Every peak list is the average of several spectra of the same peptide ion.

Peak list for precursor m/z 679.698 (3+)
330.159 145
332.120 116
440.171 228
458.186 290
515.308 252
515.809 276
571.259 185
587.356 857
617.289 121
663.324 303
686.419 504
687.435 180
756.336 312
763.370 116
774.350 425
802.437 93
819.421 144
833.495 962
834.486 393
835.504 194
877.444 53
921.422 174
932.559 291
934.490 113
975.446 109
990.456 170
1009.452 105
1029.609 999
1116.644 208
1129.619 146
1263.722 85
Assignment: STASELGQFSPVFVWLLR (90%)
Formula: C96H145N23O26 | Matched intensity: 79% | Bond coverage: 7 of 17 | Order taken from the database: S1-Q8, W15-R18
Interpreted peaks: internal SEL 330.16, b5-H2O 458.19, y8++ 515.31, y8++ isotope 515.81, b6-H2O 571.26, y4 587.36, y5 686.42, b8-H2O 756.34, b8 774.35, y6 833.50, y6 isotope 834.49, y6 2nd isotope 835.50, b9 921.42, y7 932.56, b10-H2O 990.46, y8 1029.61, y9 1116.64, y10 1263.72

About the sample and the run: The sample under study is from Zea mays. The peptide ions were fragmented by CID.